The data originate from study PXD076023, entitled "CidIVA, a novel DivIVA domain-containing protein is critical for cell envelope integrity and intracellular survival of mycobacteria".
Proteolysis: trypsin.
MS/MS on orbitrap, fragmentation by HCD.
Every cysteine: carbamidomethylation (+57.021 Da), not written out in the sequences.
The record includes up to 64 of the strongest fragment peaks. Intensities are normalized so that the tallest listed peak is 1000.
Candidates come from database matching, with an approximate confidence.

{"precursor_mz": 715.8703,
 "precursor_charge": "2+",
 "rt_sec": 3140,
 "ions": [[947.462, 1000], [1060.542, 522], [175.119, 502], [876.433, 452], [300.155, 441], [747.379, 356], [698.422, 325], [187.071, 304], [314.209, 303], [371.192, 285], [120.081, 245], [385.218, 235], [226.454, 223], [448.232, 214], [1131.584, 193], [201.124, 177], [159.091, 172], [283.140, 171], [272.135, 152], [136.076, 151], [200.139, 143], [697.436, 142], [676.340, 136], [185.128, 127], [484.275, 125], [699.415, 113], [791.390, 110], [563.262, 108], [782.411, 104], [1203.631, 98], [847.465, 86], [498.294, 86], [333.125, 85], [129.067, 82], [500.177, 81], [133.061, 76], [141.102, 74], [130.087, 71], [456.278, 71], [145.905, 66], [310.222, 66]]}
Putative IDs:
1. GELALAEALDAMAR: 0.99
Calculated monoisotopic mass: 1429.7235 Da | Mass error: +1.8 ppm | Explained intensity: 57% | Bond coverage: 10 of 13 | Measured neutral mass: 1429.726 Da | Order not fixed by the main ion series: G1-E2, A11-A13
Ions assigned: 175.119 = y1; 185.128 = internal LA; 187.071 = b2; 300.155 = b3; 371.192 = b4; 448.232 = y4; 456.278 = a5; 484.275 = b5; 563.262 = y5; 676.340 = y6; 747.379 = y7; 876.433 = y8; 947.462 = y9; 1060.542 = y10; 1131.584 = y11